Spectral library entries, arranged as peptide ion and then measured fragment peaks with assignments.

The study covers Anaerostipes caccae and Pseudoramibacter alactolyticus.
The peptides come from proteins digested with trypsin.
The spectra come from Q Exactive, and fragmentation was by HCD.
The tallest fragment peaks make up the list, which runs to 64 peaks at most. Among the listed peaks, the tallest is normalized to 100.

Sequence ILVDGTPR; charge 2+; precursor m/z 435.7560
[69.070,3], [70.066,11] (imm P)
[72.077,2], [72.081,25] (imm V)
[72.085,1], [74.061,4] (imm T)
[84.045,2], [84.081,7]
[86.097,100] (imm L/I), [88.039,1] (imm D)
[101.071,1], [102.055,3]
[104.053,2], [110.071,4]
[112.087,2] (imm R-NH3), [115.087,4]
[120.081,1], [128.082,3]
[129.102,7], [130.086,2]
[136.076,8], [143.082,2]
[147.112,2], [159.076,1] (int. GT)
[166.114,2], [169.134,2]
[173.092,1], [175.119,6] (y1)
[185.092,1], [185.164,4] (int. LV-CO)
[187.071,1], [187.107,1]
[187.143,1], [199.180,41] (a2)
[213.159,2] (int. LV), [227.175,21] (b2)
[235.144,2], [255.145,8] (y2-NH3)
[266.161,1], [272.172,3] (y2)
[284.172,1], [341.190,2]
[386.211,2], [412.227,3] (y4-H2O)
[430.240,21] (y4), [501.243,1]
[527.252,1] (y5-H2O), [536.244,1]
[545.267,20] (y5), [600.307,2]
[626.321,3] (y6-H2O), [644.336,33] (y6)
[757.417,7] (y7)
How sure: confident, 99%

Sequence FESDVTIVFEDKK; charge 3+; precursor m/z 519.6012
[110.072,15], [120.081,100] (imm F)
[129.102,45] (y1-H2O), [130.086,8] (y1-NH3)
[131.081,4], [133.086,8]
[136.076,36], [147.065,5]
[147.113,17] (y1), [149.044,11]
[152.070,7], [167.056,5]
[169.085,5], [173.128,6] (int. VT-CO)
[175.119,12], [183.113,5] (int. VT-H2O)
[187.144,8] (int. TI-CO), [191.118,4]
[200.139,8], [201.123,5] (int. VT)
[203.066,7] (int. SD), [215.139,10] (int. TI)
[219.150,8] (int. VF-CO), [223.155,6]
[226.118,5], [228.134,7]
[244.129,11] (int. DK), [247.144,6] (int. VF)
[249.124,33] (a2), [249.160,7]
[255.146,5], [275.208,17] (y2)
[277.118,14] (b2), [281.051,21]
[282.050,6], [299.061,41]
[302.135,5] (int. SDV), [303.215,6]
[314.100,5] (int. ESD-H2O), [326.969,4]
[332.109,5] (int. ESD), [344.978,9]
[355.159,5], [359.029,7]
[385.173,16], [390.236,9] (y3)
[392.146,5] (int. FED), [403.184,6] (int. SDVT)
[415.038,14], [442.278,8]
[460.225,4], [479.179,5] (b4)
[496.205,5], [514.211,6]
[521.310,5], [578.252,5] (b5)
[640.845,5] (y11^2), [661.290,8] (b6-H2O)
[666.348,41] (y5), [693.393,8]
[738.934,5], [765.415,35] (y6)
[878.502,15] (y7), [979.544,18] (y8)
How sure: confident, 99%